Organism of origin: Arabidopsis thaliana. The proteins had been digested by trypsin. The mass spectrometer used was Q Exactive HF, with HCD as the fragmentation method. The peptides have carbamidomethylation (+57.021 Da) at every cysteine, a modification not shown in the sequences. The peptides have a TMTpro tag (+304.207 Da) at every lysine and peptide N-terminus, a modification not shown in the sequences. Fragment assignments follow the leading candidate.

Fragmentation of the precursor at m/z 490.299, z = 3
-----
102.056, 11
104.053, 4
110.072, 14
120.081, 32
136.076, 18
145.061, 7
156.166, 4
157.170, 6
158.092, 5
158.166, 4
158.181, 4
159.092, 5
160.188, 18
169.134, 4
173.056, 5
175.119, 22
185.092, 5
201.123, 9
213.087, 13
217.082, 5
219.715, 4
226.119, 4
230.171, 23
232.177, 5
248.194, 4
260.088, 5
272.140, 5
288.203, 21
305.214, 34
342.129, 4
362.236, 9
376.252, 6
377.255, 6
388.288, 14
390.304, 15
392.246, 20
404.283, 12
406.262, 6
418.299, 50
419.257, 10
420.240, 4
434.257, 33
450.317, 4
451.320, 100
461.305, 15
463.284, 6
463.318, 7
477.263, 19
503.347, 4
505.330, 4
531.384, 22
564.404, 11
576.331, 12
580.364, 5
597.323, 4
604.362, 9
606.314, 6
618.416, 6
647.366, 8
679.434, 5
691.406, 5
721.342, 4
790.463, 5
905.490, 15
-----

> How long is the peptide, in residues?
8 residues long.

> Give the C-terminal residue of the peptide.
K, that is, lysine.

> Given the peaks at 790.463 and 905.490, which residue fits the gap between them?
The step is 115.027; aspartate (D) has residue mass 115.027 and matches it.

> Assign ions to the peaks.
m/z 451.320: y1
m/z 564.404: y2
m/z 679.434: y3
m/z 418.299: b1
m/z 531.384: b2
m/z 618.416: b3
m/z 790.463: b5
m/z 905.490: b6
m/z 390.304: a1
m/z 260.088: int(SGD)
m/z 305.214: intact tag

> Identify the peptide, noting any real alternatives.
* LLSGDDIK | 0.99

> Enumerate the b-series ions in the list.
b1, b2, b3, b5 and b6.

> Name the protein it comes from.
ARM repeat superfamily protein (At2g26780, F4IVJ8), residues 803 to 810 (other genes whose proteins hold it: 5).